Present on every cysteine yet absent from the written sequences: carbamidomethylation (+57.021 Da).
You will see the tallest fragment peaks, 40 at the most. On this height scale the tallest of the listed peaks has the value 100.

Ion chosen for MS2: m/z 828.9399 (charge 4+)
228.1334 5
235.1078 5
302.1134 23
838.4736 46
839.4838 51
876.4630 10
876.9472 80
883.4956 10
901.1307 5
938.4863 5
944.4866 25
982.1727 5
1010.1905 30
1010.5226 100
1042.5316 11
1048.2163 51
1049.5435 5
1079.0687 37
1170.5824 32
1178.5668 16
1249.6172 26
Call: AVISLEDVDTIYKIPGVLHAQ(+0.98)GLDDFVVER, 0.55
Assigned peaks: 1010.5226 (y27^3+), 876.9472 (y16^2+), 1048.2163 (y28^3+), 1079.0687 (y19^2+), 1249.6172 (y11), 1178.5668 (y10), 1049.5435 (y9)

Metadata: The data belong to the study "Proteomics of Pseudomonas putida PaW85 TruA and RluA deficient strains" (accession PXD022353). Sample from Pseudomonas putida KT2440. Experimental condition: strain: PaW85 (KT2440 isogenic); material: whole cells; genotype: wild type; medium: M9 glucose + casamino acids; time: mid-log phase. Digestion: trypsin. Spectra were acquired on LTQ Orbitrap XL.